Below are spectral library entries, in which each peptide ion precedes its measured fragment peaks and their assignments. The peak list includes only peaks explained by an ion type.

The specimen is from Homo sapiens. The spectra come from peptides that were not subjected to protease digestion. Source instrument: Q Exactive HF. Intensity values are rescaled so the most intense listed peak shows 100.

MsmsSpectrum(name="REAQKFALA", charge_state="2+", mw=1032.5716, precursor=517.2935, peakList=[(1033.579, 91.36, "prec"), (944.530, 15.14, "b8"), (916.537, 100.00, "a8"), (831.448, 71.88, "b7"), (814.422, 5.06, "b7-17"), (803.454, 58.45, "a7"), (760.412, 27.42, "b6"), (742.399, 47.68, "b6-18"), (732.415, 23.36, "a6"), (613.343, 29.66, "b5"), (596.315, 1.28, "b5-17"), (485.248, 22.30, "b4"), (464.257, 1.09, "b8-17^2+"), (460.293, 4.85, "KFAL internal"), (457.252, 2.82, "a4"), (357.189, 4.36, "b3"), (332.196, 1.82, "FAL internal"), (298.661, 2.38, "b5-17^2+"), (203.139, 15.64, "y2"), (185.129, 10.73, "y2-18"), (120.081, 16.14, "immonium F"), (102.055, 2.52, "immonium E"), (90.056, 1.37, "y1"), (86.097, 25.95, "immonium L/I"), (84.082, 11.76, "immonium K-17")])
Conf.: 99%

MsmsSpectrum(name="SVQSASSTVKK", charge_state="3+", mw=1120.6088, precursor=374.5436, peakList=[(807.463, 12.16, "y8"), (720.426, 10.26, "y7"), (649.389, 22.62, "y6"), (562.356, 9.53, "y5"), (475.326, 3.79, "y4"), (360.716, 3.88, "y7^2+"), (325.198, 4.25, "y6^2+"), (275.208, 8.54, "y2"), (187.108, 13.83, "b2"), (159.113, 100.00, "a2"), (147.113, 12.30, "y1"), (130.087, 7.26, "y1-17"), (129.103, 53.01, "y1-18"), (101.072, 12.21, "immonium Q"), (84.081, 23.25, "immonium K-17"), (84.045, 8.44, "immonium Q-17")])
Conf.: 99%